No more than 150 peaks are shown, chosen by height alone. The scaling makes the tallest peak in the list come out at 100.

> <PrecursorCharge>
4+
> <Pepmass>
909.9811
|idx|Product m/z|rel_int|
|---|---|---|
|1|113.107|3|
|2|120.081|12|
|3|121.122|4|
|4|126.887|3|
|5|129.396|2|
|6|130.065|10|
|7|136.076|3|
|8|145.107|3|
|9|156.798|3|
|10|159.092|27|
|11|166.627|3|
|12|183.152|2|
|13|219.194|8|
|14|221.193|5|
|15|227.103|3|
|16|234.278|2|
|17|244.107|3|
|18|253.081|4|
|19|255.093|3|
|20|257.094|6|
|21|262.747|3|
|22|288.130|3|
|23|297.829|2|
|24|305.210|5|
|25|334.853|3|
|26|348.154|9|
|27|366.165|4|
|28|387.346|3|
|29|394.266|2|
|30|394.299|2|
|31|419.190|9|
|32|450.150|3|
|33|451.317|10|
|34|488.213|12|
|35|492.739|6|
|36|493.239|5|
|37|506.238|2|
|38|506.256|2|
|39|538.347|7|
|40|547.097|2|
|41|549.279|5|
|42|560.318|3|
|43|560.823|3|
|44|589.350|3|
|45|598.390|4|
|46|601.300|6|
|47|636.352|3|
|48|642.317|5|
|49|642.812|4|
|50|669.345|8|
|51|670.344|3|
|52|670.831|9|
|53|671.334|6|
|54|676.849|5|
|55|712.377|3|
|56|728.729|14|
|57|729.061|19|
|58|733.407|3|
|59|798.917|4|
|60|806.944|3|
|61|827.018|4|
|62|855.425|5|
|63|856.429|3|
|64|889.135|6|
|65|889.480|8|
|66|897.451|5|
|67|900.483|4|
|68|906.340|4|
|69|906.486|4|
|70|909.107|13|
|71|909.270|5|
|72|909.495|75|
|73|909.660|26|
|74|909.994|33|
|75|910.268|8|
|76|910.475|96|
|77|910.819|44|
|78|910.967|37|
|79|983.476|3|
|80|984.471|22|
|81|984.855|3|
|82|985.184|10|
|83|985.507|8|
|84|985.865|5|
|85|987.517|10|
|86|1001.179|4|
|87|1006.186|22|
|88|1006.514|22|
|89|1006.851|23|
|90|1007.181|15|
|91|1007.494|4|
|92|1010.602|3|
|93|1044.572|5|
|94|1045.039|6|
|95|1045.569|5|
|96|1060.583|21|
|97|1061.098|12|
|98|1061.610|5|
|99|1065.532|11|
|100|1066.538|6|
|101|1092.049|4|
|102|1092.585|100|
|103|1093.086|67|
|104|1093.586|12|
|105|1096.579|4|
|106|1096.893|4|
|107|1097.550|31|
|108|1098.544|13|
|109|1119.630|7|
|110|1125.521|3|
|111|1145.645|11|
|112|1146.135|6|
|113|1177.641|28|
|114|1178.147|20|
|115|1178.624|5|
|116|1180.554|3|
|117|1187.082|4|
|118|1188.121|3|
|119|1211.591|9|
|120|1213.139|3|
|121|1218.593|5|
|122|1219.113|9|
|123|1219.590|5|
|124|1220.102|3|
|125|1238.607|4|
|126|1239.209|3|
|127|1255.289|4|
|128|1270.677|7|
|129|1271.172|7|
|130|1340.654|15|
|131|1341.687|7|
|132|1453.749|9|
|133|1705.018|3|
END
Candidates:
1. [iTRAQ8plex]-NSYWELWGLPLFDVK[iTRAQ8plex]DPASVM[Oxidation]FELR (secure)
Modifications: an iTRAQ 8-plex tag on the N-terminus, an iTRAQ 8-plex tag on K15 and oxidation on M21 | Elemental formula: C157[13C]14H254N38[15N]2O45S | Mass error: +0.1 ppm | Share of listed intensity explained: 37% | Cleavages seen: 12 of 24 | Source protein: Multifunctional fusion protein (rbcS, A0T0E2) | Protein's organism: Phaeodactylum tricornutum
Annotated peaks:
reporter	113.107
reporter	121.122
imm Y	136.076
imm W	159.092
int. WG	244.107
tag ion	305.210
b3	669.345
b3 isotope	670.344
y16+++	728.729
y16+++ isotope	729.061
y11++	806.944
b4	855.425
b4 isotope	856.429
y7	897.451
b5	984.471
y14++	987.517
y16-CH4SO++	1060.583
y9	1065.532
y9 isotope	1066.538
y16++	1092.585
y16++ isotope	1093.086
y16++ 2nd isotope	1093.586
b6	1097.550
b6 isotope	1098.544
y18-CH4SO++	1145.645
y18++	1177.641
y18++ isotope	1178.147
y10	1180.554
y19++	1270.677
y19++ isotope	1271.172
b8	1340.654
b9	1453.749

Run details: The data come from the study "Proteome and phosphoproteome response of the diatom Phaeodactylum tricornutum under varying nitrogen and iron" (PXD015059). The sample under study is from Phaeodactylum tricornutum. The sample: material: cells. Proteolysis: trypsin. Data acquired on LTQ Orbitrap Velos.